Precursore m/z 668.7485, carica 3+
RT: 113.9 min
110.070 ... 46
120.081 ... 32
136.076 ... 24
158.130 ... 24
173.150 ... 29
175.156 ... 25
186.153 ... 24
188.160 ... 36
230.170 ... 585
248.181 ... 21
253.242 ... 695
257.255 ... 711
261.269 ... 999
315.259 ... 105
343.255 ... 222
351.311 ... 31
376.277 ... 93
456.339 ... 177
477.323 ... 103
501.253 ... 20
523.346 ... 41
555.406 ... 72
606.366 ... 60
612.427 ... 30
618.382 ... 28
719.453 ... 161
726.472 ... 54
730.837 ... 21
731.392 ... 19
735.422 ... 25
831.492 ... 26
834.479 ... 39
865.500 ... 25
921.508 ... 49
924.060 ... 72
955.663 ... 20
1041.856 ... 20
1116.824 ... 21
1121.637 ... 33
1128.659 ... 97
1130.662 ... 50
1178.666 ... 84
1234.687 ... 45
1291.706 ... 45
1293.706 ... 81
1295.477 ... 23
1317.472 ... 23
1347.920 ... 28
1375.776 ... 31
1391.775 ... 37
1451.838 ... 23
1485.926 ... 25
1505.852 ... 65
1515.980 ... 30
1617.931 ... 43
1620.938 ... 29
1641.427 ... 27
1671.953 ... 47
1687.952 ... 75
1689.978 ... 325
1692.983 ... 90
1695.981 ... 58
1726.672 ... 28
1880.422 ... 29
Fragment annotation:
y1	376.277
y2	477.323
y3	606.366
y4	719.453
y5	834.479
y6	921.508
y11++	831.492
b1	343.255
b2	456.339
b3	555.406
b4	612.427
b5	726.472
y8-NH3	1375.776
a1	315.259
whole tag	230.170
Top hit: (tmt)-LLVGNK(tmt)SDLETK(tmt)
Estimated probability: 99%
Other candidates: n/a
Modifications: a TMT 6/10/11-plex tag on the N-terminus, a TMT 6/10/11-plex tag on K6 and a TMT 6/10/11-plex tag on K12
Chemical formula: C81[13C]12H161N18[15N]3O26
Precursor error: +0.1 ppm
Explained intensity: 29%
Bonds covered: 11 of 11
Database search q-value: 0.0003
From protein: Ras-related protein Rab-1A (MGAL_10B072540, A0A8B6HND2)
Location: 110-121
Species: Mytilus galloprovincialis
Order taken from the database: none

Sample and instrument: Source organism: Mytilus galloprovincialis. Conditions of this sample: run type: fraction series; material: gills; mixed conditions: control, solvent control (acetone) and TDCPP 10 µg/L at 7 and 28 days; extract: high pH reversed-phase peptide fraction; fraction: fraction 6. Protease for the digest: trypsin. MS/MS acquired on LTQ Orbitrap Elite.